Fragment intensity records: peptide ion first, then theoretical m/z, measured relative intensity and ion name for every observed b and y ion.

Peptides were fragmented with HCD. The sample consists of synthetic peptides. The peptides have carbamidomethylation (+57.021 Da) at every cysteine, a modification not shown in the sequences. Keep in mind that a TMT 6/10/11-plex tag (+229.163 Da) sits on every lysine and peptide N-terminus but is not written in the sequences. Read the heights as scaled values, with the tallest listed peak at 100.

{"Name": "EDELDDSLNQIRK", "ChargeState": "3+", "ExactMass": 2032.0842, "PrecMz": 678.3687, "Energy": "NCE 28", "peakList": [[359.213,8,"b1"],[376.276,17,"y1"],[474.240,25,"b2"],[544.343,100,"y7²⁺"],[601.856,42,"y8²⁺"],[603.282,8,"b3"],[780.433,8,"y11²⁺"],[831.393,17,"b5"],[946.420,17,"b6"]]}

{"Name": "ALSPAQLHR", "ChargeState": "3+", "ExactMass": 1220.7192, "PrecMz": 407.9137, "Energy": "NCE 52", "peakList": [[156.593,4,"y2²⁺"],[175.119,46,"y1"],[301.207,100,"b1"],[312.178,10,"y2"],[414.291,51,"b2"],[425.262,5,"y3"],[501.323,33,"b3"],[553.320,2,"y4"],[624.358,2,"y5"]]}

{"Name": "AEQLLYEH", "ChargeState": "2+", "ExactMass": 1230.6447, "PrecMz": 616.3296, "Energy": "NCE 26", "peakList": [[156.077,92,"y1"],[285.119,25,"y2"],[301.207,3,"b1"],[430.250,7,"b2"],[448.183,20,"y3"],[558.308,18,"b3"],[561.267,5,"y4"],[671.393,46,"b4"],[674.351,2,"y5"],[784.477,87,"b5"],[947.540,54,"b6"],[1076.583,100,"b7"]]}

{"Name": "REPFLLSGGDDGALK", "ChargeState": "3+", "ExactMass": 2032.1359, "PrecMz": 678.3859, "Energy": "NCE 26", "peakList": [[376.276,22,"y1"],[436.763,4,"b5²⁺"],[489.360,21,"y2"],[493.305,23,"b6²⁺"],[524.777,3,"y9²⁺"],[536.821,16,"b7²⁺"],[560.397,4,"y3"],[565.332,4,"b8²⁺"],[581.319,2,"y10²⁺"],[593.843,8,"b9²⁺"],[617.418,44,"y4"],[651.356,70,"b10²⁺"],[708.870,100,"b11²⁺"],[732.445,27,"y5"],[737.380,10,"b12²⁺"],[759.922,7,"y13²⁺"],[772.899,28,"b13²⁺"],[829.441,19,"b14²⁺"],[961.515,4,"y8"],[985.603,3,"b6"],[1048.547,13,"y9"],[1072.635,4,"b7"]]}

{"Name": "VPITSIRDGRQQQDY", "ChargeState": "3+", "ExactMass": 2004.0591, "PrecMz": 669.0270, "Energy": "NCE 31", "peakList": [[329.239,100,"b1"],[539.375,20,"b3"],[556.337,60,"b8²⁺"],[838.921,100,"y14²⁺"],[894.406,20,"y7"]]}

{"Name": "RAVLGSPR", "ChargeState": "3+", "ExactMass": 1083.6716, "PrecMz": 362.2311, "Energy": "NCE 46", "peakList": [[175.119,100,"y1"],[193.639,84,"b1²⁺"],[229.158,21,"b2²⁺"],[272.172,30,"y2"],[278.692,13,"b3²⁺"],[335.234,8,"b4²⁺"],[359.204,9,"y3"],[363.745,8,"b5²⁺"],[386.271,8,"b1"],[416.225,47,"y4"],[457.308,8,"b2"],[529.309,22,"y5"],[556.377,7,"b3"],[628.378,12,"y6"],[699.415,5,"y7"],[726.482,7,"b5"]]}

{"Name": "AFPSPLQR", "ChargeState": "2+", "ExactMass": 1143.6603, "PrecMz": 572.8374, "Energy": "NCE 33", "peakList": [[175.119,96,"y1"],[301.207,100,"b1"],[303.178,7,"y2"],[349.203,2,"y6²⁺"],[416.262,1,"y3"],[422.737,2,"y7²⁺"],[448.276,93,"b2"],[513.314,11,"y4"],[545.328,4,"b3"],[600.346,6,"y5"],[632.361,69,"b4"],[697.399,74,"y6"],[842.497,26,"b6"],[844.468,37,"y7"],[970.556,18,"b7"]]}